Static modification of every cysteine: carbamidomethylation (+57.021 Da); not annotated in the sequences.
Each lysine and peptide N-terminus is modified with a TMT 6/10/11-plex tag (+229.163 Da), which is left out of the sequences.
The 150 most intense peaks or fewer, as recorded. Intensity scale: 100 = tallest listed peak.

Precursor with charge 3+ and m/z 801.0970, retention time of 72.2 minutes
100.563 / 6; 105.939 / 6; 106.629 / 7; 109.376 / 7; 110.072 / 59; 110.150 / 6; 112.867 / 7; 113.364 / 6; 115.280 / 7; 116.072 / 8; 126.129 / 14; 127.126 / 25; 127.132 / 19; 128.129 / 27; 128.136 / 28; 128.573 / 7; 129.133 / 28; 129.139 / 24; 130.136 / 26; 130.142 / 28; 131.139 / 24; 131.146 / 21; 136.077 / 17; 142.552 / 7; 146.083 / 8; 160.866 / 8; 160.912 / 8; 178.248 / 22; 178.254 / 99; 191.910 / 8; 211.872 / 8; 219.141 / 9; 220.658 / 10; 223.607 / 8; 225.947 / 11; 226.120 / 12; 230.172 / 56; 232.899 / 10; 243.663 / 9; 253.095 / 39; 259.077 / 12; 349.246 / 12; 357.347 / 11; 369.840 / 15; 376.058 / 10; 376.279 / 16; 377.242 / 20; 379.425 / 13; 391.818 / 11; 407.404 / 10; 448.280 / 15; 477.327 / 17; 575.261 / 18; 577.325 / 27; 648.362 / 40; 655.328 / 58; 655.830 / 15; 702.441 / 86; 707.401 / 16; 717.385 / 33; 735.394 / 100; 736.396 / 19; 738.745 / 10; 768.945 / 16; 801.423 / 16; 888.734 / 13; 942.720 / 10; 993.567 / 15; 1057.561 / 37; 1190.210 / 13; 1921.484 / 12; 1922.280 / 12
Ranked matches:
1. FAEASPPQHDVYQPQTK 0.99
Molecular formula: C103[13C]8H167N25[15N]2O32; Precursor error: +8.8 ppm; Bond coverage: 11 of 16; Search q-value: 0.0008; From protein: Prokaryotic membrane lipoprotein lipid attachment site profile (Dhaf_4875, B8G0D3); Location: 139-155; Precursor neutral mass: 2400.269 Da; Termini: one end was not made by the enzyme; Order not shown by the fragments: P6-Q8, H9-D10, Y12-Q13, P14-Q15
Fragment matches:
y1 +K	376.279
y2 +T	477.327
y4 +PQ	702.441
y6 +YQ	993.567
b1 +F	377.242
b2 +A	448.280
b3 +E	577.325
b4 +A	648.362
b5 +S	735.394
b8 +PPQ	1057.561
b10^2 +HD	655.328
b5-H2O	717.385
a1	349.246
a5	707.401
internal PQ	226.120
internal HD	253.095
internal PPQHD	575.261
immonium H	110.072
immonium Y	136.077
whole tag	230.172
reporter ion	126.129
reporter ion	127.126
reporter ion	127.132
reporter ion	128.129
reporter ion	128.136
reporter ion	129.133
reporter ion	129.139
reporter ion	130.136
reporter ion	130.142
reporter ion	131.139
reporter ion	131.146
b10^2+i	655.830
b5+i	736.396

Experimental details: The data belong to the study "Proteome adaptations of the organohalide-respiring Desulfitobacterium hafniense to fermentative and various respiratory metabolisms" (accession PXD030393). The sample was obtained from Desulfitobacterium hafniense DCB-2. Sample details: strain: DCB-2; material: cells; extract: OFF-Gel peptide fraction; fraction: 04. Digestion enzyme: trypsin. The spectra come from Orbitrap Fusion Lumos, and fragmentation was by HCD.